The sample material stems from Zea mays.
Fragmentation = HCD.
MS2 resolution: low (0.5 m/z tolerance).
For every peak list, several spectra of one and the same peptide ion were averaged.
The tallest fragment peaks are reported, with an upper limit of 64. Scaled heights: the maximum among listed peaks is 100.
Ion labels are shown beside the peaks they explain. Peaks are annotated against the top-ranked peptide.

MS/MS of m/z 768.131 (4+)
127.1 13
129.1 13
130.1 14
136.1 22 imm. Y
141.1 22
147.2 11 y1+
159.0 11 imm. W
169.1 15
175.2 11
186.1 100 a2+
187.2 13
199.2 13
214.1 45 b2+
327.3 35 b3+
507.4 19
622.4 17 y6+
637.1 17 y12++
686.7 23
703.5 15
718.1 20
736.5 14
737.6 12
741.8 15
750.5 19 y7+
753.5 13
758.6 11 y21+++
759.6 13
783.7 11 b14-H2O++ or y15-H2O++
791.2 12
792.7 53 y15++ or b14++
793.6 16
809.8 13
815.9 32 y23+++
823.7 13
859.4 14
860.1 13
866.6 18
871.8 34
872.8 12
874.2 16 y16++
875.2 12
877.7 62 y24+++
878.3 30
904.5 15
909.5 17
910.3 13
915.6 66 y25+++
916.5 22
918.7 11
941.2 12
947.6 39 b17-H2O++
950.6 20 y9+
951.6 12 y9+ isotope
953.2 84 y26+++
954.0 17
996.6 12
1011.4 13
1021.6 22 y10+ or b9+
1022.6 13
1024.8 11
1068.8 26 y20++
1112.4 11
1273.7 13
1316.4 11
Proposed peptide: NVIIWGNHSSSQYPDVNHATVKTSTGEK
Confidence: secure, 99%
Mods: none
Calculated monoisotopic mass: 3068.4952 Da
Intensity explained: 54%
From protein: Malate dehydrogenase, cytoplasmic (Q08062)
Species: Zea mays